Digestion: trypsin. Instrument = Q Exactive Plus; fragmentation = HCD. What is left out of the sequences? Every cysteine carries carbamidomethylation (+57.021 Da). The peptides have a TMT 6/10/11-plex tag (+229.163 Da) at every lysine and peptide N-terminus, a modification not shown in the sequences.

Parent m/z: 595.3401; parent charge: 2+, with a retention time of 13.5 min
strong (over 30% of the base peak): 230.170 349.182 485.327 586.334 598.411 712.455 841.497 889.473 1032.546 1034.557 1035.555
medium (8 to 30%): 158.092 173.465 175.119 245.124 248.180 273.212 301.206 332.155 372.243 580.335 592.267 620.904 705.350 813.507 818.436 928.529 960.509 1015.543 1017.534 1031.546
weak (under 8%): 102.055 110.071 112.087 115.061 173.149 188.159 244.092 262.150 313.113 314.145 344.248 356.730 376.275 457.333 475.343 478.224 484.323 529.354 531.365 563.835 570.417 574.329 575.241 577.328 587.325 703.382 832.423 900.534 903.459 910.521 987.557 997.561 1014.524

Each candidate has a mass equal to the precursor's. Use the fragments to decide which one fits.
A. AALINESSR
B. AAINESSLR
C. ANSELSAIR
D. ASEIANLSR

A (AALINESSR).

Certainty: 99%
What each peak is:
| m/z | ion |
|---|---|
| 485.33 | b3 |
| 598.41 | b4 |
| 230.17 | whole tag |
| 889.47 | y8 |
| 841.50 | b6 |
| 586.33 | precursor-18^2+ |
| 712.46 | b5 |
| 349.18 | y3 |
| 175.12 | y1 |
| 372.24 | b2 |
| 301.21 | b1 |
| 818.44 | y7 |
| 705.35 | y6 |
| 928.53 | b7 |
| 273.21 | a1 |
| 158.09 | y1-17 |
| 245.12 | y2-17 |
| 592.27 | y5 |
| 332.16 | y3-17 |
| 813.51 | a6 |
| 575.24 | y5-17 |
| 457.33 | a3 |
| 244.09 | NE internal |
| 112.09 | Imm-R-17 |
| 344.25 | a2 |
| 262.15 | y2 |
| 910.52 | b7-18 |
| 478.22 | y4 |
| 102.06 | Imm-E |
| 570.42 | a4 |
| 900.53 | a7 |